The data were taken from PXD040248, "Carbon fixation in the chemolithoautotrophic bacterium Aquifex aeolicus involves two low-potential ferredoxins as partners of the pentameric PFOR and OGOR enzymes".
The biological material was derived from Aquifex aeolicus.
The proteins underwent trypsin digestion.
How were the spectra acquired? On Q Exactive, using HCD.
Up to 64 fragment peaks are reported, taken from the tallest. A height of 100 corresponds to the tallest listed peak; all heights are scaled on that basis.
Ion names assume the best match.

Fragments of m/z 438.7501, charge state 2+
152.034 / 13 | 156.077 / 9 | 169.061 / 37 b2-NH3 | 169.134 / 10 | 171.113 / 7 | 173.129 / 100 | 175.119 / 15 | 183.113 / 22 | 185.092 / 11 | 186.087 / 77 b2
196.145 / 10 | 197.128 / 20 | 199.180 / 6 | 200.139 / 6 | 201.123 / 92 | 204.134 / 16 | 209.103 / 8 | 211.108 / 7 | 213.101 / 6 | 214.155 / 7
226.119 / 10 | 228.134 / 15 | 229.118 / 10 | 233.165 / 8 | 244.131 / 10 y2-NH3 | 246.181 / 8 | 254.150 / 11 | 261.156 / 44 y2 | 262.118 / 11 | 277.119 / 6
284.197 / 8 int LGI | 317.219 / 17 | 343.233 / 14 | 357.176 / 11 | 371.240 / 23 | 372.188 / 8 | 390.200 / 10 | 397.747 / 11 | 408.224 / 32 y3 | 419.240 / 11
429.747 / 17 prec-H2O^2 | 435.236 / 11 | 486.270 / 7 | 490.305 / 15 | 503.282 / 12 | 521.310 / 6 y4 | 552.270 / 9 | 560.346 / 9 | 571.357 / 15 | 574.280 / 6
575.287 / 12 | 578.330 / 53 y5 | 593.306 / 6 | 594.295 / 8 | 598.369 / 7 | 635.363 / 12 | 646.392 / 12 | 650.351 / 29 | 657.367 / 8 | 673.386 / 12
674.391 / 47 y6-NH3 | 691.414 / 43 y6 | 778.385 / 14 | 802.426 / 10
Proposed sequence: GQLGIFNK
Probability correct: 99%
Modified residues: none
Molecular formula: C40H65N11O11
Theoretical neutral mass: 875.4865 Da
Share of listed intensity explained: 33%
From protein: Hydrogenase large subunit (mbhL2, O67092)
Species: Aquifex aeolicus
Observed mass: 875.486 Da
Order taken from the database: G1-Q2, N7-K8